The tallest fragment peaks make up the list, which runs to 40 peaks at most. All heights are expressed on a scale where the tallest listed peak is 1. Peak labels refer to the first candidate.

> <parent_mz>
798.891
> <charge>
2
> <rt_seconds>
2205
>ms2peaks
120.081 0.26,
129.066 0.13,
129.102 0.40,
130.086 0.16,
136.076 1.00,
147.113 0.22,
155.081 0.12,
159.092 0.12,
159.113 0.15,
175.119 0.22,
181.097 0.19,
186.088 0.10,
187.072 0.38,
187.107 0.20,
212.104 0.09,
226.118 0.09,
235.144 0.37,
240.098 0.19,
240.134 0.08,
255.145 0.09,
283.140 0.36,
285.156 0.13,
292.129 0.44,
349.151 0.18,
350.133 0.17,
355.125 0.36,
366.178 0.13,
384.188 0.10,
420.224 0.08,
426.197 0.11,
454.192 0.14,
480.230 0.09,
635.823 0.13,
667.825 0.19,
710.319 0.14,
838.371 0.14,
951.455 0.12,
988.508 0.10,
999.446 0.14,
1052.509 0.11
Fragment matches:
129.10: y1-H2O
130.09: y1-NH3
136.08: Y immonium
147.11: y1
159.09: W immonium
235.14: a2
283.14: int. PGQ
384.19: int. PGQT
480.23: y3
635.82: y11-CH4SO++
667.83: y11++
710.32: y5
838.37: y6
951.46: y7
988.51: b9
1052.51: y8
Possible peptides:
#1 VYPGQTLQTEM(ox)WK, very strong, 98%
Mods: oxidation on M11; Chemical formula: C72H109N17O22S; Explained intensity: 47%; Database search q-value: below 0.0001; Taxon: Mus musculus; Observed mass: 1595.767 Da

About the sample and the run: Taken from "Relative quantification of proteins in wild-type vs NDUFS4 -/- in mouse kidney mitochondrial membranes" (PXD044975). The sample was taken from Mus musculus. The study examines how loss of complex I subunit NDUFS4, in a mouse model of Leigh syndrome, affects complex I structure, assembly and function. This dataset gives label-free relative quantification of proteins in kidney mitochondrial membranes from wild-type and ndufs4 knockout littermates, with repeated injections of one sample per genotype. The sample: material: kidney mitochondrial membranes; genotype: wild type; health: healthy; time: age 4-5 weeks. The digestion used trypsin. Spectra were acquired by HCD fragmentation; the instrument was Q Exactive HF.